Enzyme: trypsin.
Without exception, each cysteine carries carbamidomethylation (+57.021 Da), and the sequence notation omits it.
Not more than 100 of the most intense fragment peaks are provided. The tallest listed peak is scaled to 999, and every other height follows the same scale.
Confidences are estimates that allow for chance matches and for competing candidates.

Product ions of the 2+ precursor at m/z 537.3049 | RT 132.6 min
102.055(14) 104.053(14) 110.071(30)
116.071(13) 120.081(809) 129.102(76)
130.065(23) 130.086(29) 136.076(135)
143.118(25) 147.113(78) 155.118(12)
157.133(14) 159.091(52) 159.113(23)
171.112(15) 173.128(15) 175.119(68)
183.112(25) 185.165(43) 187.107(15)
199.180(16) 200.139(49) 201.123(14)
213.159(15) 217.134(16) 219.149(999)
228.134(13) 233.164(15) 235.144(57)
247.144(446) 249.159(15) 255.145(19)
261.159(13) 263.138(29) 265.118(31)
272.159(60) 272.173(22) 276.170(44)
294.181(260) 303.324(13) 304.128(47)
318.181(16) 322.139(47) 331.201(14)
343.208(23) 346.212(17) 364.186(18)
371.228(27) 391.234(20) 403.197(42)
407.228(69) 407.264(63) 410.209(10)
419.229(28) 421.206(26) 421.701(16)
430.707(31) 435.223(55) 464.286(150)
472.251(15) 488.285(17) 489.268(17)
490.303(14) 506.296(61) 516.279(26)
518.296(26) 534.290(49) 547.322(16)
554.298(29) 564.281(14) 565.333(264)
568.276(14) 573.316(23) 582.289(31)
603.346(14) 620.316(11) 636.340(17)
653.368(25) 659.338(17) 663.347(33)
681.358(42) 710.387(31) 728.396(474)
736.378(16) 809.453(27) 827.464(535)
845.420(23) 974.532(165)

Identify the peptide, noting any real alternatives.
VFVYTGLFK
Est. probability: 99%

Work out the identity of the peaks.
120.08 is F immonium; 129.10 is y1-H2O; 130.09 is y1-NH3; 136.08 is Y immonium; 143.12 is int GL-CO; 147.11 is y1; 171.11 is int GL; 219.15 is a2; 233.16 is int LF-CO; 235.14 is int VY-CO; 247.14 is b2; 261.16 is int LF; 263.14 is int VY; 265.12 is int YT; 272.16 is int TGL; 276.17 is y2-H2O; 294.18 is y2; 304.13 is int YTG-H2O; 318.18 is int GLF; 322.14 is int YTG; 346.21 is b3; 364.19 is int VYT; 407.26 is y3; 410.21 is int FVY; 419.23 is int TGLF; 421.21 is int VYTG; 435.22 is int YTGL; 464.29 is y4; 547.32 is y5-H2O; 565.33 is y5; 710.39 is y6-H2O; 728.40 is y6; 809.45 is y7-H2O; 827.46 is y7; 974.53 is y8

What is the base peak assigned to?
Peak at m/z 219.149, assigned a2: the first 2 residues (VF), charge 1+, minus CO.